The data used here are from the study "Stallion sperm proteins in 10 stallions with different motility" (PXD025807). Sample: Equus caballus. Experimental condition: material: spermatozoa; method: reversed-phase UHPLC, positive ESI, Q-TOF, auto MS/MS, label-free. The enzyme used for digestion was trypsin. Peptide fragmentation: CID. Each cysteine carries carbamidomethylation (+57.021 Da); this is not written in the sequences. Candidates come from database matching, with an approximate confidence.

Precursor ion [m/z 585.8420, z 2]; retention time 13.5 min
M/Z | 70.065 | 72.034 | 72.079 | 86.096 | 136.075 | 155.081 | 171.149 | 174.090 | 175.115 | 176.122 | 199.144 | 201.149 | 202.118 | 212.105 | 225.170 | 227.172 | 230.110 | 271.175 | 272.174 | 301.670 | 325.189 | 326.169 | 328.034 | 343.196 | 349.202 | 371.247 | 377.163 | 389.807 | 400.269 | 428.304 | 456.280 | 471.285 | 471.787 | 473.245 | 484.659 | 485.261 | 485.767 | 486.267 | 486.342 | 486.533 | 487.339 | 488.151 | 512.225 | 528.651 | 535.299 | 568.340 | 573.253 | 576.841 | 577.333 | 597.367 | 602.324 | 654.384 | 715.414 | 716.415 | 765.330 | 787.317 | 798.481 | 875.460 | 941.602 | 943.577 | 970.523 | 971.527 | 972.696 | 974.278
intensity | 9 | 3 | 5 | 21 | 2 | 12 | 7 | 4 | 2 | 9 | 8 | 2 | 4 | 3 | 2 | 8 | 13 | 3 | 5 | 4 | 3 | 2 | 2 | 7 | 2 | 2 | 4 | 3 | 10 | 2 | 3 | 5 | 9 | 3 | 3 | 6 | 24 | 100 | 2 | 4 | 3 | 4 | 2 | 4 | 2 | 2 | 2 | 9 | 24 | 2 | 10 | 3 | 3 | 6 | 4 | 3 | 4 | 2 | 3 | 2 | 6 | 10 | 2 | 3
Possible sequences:
1. QTLLLSDKPR (prob. 90%)
Modified residues: none
Theoretical neutral mass: 1169.6768 Da
Mass error: -6.3 ppm
Bonds covered: 6 of 9
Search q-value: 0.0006
Precursor neutral mass: 1169.669 Da
Order not shown by the fragments: Q1-T2, S6-D7, P9-R10
Peak labels: 577.33: precursor-NH3 2+, 86.10: imm. L/I, 230.11: b(2), 400.27: y(3), 602.32: y(5), 70.07: imm. P, 576.84: precursor-H2O 2+, 343.20: b(3), 272.17: y(2), 471.29: y(8) 2+, 301.67: y(5) 2+, 202.12: a(2), 715.41: y(6), 325.19: b(3)-H2O, 456.28: b(4), 212.11: b(2)-H2O, 349.20: y(6)-H2O 2+, 326.17: b(3)-NH3